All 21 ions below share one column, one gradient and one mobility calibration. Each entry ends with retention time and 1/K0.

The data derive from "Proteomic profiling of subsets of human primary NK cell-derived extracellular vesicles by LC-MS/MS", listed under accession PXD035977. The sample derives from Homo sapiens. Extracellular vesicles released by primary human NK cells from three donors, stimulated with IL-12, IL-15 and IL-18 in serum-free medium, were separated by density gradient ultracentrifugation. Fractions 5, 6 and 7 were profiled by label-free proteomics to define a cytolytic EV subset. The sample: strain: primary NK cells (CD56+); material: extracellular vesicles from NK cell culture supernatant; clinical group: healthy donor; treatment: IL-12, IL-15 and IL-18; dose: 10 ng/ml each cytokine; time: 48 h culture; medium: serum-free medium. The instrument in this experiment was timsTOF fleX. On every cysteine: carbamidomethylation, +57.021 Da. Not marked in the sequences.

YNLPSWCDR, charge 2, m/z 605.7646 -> 1/K0 0.897, RT 25.1 min
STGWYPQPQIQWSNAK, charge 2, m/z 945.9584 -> 1/K0 1.130, RT 32.5 min
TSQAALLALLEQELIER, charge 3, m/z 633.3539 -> 1/K0 0.940, RT 58.2 min
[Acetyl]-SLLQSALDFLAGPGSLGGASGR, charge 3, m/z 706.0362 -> 1/K0 0.995, RT 65.6 min
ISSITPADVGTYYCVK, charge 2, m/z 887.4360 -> 1/K0 1.112, RT 30.8 min
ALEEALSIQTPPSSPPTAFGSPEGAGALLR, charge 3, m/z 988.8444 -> 1/K0 1.094, RT 46.9 min
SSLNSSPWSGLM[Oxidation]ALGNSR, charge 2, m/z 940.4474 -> 1/K0 1.121, RT 35.4 min
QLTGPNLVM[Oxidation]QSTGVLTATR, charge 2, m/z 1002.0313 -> 1/K0 1.174, RT 32.8 min
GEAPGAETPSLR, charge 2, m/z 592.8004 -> 1/K0 0.886, RT 12.7 min
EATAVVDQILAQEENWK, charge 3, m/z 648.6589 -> 1/K0 0.919, RT 45.4 min
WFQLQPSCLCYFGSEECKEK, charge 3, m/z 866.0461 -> 1/K0 1.067, RT 39.7 min
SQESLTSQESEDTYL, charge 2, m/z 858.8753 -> 1/K0 1.063, RT 28.4 min
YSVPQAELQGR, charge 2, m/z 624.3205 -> 1/K0 0.917, RT 18.2 min
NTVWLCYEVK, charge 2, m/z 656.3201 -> 1/K0 0.956, RT 29.3 min
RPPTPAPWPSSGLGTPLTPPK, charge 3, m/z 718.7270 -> 1/K0 0.993, RT 31.0 min
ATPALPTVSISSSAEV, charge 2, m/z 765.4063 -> 1/K0 1.055, RT 39.5 min
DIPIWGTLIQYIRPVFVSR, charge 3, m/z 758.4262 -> 1/K0 0.990, RT 63.6 min
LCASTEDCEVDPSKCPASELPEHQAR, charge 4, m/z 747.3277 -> 1/K0 0.975, RT 18.4 min
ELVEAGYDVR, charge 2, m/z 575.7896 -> 1/K0 0.886, RT 19.4 min
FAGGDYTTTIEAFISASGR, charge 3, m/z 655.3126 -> 1/K0 0.912, RT 50.6 min
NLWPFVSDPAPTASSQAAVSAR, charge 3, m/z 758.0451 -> 1/K0 1.032, RT 41.6 min